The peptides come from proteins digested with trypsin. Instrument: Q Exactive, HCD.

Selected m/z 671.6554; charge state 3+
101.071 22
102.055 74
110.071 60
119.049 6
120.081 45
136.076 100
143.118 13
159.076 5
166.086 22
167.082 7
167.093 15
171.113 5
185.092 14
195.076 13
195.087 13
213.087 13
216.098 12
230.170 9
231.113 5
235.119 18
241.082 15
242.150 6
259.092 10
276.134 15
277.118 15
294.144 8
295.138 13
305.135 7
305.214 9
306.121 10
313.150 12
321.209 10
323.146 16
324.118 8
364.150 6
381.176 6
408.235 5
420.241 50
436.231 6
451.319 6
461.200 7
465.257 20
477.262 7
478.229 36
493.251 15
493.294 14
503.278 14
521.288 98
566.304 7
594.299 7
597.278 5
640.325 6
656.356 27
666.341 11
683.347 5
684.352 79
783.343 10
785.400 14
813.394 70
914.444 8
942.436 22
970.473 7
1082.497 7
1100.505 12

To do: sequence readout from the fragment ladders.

Converting the precursor at m/z 671.6554 (3+) to neutral mass gives 2011.944 Da.

The y ladder begins at 19.018 (water plus a proton) and is read from the C-terminus:
y1 166.086: +147.068 = F
y2 294.144: +128.058 = Q
y3 381.176: +87.032 = S
y4 478.229: +97.053 = P
y(n) 970.473: +492.244 = a gap of unknown composition
Subtracting the last y ion from MH+: 1042.48 = a gap of unknown composition

With a proton (1.007) as the starting point, the b ladder from the N-terminus reads:
b1 420.241: +419.234 = D with the terminal +304.21
b2 521.288: +101.047 = T
b3 684.352: +163.064 = Y
b4 813.394: +129.042 = E
b5 942.436: +129.042 = E
b7 1100.505: +158.069 = a mass that would fit A + S, or G + T

Between the cleavages of b 942.436 and y 970.473, by the precursor mass: 101.05 = T
Between the cleavages of b 1100.505 and y 970.473, by the precursor mass: 57.02 = G
Between the cleavages of b 1100.505 and y 478.229, by the precursor mass: 435.22 = a gap of unknown composition

The steps fix [TMTpro]-DTYEETG<435.22>PSQF, where a mass stands for residues that they leave open.

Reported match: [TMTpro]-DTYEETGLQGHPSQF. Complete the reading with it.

LQGH accounts for the 435.22 gap (calc. 435.223).
Whole peptide: calculated 2011.945 Da, measured 2011.944.

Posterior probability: 0.99
Fragment ions: [(101.071, "Q immonium"), (102.055, "E immonium"), (110.071, "H immonium"), (120.081, "F immonium"), (136.076, "Y immonium"), (143.118, "internal-GL-CO"), (159.076, "internal-TG"), (166.086, "y1"), (167.082, "internal-PS-H2O"), (167.093, "internal-GH-CO"), (171.113, "internal-GL"), (185.092, "internal-PS"), (195.087, "internal-GH"), (216.098, "internal-SQ"), (235.119, "internal-HP"), (241.082, "internal-EE-H2O"), (242.150, "internal-LQ"), (259.092, "internal-EE"), (276.134, "y2-H2O"), (277.118, "y2-NH3"), (294.144, "y2"), (295.138, "internal-PSQ-H2O"), (305.214, "whole tag"), (313.150, "internal-PSQ"), (323.146, "internal-QGH"), (364.150, "y3-NH3"), (381.176, "y3"), (420.241, "b1"), (436.231, "internal-LQGH"), (461.200, "y4-NH3"), (478.229, "y4"), (493.294, "a2"), (503.278, "b2-H2O"), (521.288, "b2"), (597.278, "y5-H2O"), (656.356, "a3"), (666.341, "b3-H2O"), (684.352, "b3"), (783.343, "y7-NH3"), (785.400, "a4"), (813.394, "b4"), (914.444, "a5"), (942.436, "b5"), (970.473, "y9"), (1082.497, "b7-H2O"), (1100.505, "b7")]